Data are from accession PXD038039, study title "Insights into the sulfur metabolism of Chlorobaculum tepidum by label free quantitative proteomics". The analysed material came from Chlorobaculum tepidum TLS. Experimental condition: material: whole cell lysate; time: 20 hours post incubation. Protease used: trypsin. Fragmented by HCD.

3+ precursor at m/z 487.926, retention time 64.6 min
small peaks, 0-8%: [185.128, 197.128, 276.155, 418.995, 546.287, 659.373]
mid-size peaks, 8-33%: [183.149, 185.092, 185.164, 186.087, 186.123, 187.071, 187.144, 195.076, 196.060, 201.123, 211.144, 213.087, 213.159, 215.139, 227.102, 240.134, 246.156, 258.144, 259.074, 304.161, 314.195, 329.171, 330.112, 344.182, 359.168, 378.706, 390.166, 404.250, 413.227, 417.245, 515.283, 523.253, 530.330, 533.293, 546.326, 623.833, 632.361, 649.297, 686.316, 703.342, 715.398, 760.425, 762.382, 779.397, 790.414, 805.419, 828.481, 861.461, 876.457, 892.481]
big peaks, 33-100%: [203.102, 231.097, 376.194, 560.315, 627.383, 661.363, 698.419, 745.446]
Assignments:
* 276.155 = y2
* 404.250 = y3
* 779.397 = y6
* 892.481 = y7
* 715.398 = y6-CH4SO
* 762.382 = y6-NH3
* 828.481 = y7-CH4SO
* 258.144 = a3
Rank 1: VGEANVIEVM(ox)KEK (probable)
Modifications: oxidation on M10
Backbone bonds with an ion: 4 of 12
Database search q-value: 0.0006
Source protein: Phosphoglucomutase/phosphomannomutase family protein (CT0260, Q8KFR2)
Taxon: Chlorobaculum tepidum
Order not shown by the fragments: V1-V6, E8-M10, E12-K13
Apparently also in the isolation window: EM(ox)APLIER, 2+, precursor 487.75. Ions: y2 304.161, y3 417.245, y4 530.330, y5 627.383, y6 698.419